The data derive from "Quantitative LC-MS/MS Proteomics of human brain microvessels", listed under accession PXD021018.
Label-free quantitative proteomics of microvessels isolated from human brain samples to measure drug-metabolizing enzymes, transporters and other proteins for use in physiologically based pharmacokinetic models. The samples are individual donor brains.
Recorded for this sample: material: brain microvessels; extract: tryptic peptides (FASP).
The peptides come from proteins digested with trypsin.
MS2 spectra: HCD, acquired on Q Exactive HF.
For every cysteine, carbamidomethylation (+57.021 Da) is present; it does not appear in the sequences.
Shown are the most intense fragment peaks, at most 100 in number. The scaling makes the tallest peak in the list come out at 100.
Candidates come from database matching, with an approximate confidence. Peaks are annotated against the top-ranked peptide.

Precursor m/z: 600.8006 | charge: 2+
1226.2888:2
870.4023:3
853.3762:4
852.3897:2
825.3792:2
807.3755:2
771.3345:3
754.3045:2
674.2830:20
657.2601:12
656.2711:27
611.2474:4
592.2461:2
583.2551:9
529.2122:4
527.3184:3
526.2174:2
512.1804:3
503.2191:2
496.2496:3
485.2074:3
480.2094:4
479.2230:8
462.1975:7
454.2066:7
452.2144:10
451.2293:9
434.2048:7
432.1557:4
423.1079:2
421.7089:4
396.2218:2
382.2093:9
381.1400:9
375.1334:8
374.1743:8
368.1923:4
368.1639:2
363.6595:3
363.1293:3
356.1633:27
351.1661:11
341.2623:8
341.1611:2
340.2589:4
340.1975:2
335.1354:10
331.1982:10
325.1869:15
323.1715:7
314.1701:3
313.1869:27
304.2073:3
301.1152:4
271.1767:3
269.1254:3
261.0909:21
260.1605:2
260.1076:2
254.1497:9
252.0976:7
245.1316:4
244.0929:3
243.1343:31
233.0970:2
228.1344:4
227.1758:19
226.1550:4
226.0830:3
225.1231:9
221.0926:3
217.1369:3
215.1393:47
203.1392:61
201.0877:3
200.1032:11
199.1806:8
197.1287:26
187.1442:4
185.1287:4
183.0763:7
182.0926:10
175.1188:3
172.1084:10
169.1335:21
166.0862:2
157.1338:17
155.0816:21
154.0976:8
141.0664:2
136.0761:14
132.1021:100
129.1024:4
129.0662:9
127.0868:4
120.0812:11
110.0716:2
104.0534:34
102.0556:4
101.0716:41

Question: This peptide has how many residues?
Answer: Residues: 11.

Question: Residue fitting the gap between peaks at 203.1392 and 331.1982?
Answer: The difference is 128.0590, which corresponds to glutamine (Q), residue mass 128.0586.

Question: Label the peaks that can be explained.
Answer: 101.0716 imm Q, 102.0556 a1, 104.0534 imm M, 127.0868 int. GP-CO, 132.1021 y1, 155.0816 int. GP, 169.1335 int. PV-CO, 172.1084 int. QA-CO, 185.1287 y2-H2O, 197.1287 int. PV, 200.1032 int. QA, 203.1392 y2, 215.1393 a2, 217.1369 int. LM-CO, 225.1231 b2-H2O, 226.0830 int. EN-H2O, 228.1344 int. VQ, 233.0970 int. ME-CO, 243.1343 b2, 244.0929 int. EN, 245.1316 int. LM, 254.1497 int. GPV, 261.0909 int. ME, 269.1254 int. NGP, 301.1152 int. ENG, 313.1869 y3-H2O, 314.1701 y3-NH3, 325.1869 int. PVQ, 331.1982 y3, 356.1633 b3-H2O, 368.1923 int. NGPV, 374.1743 b3, 375.1334 int. MEN, 382.2093 int. GPVQ, 396.2218 int. PVQA, 432.1557 int. MENG, 485.2074 b4-H2O, 503.2191 b4, 527.3184 y5, 656.2711 b6-H2O, 657.2601 b6-NH3, 674.2830 b6, 754.3045 b7-NH3, 771.3345 b7, 852.3897 b8-H2O, 853.3762 b8-NH3, 870.4023 b8

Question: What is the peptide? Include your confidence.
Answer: ELMENGPVQAL
Estimated probability: 0.99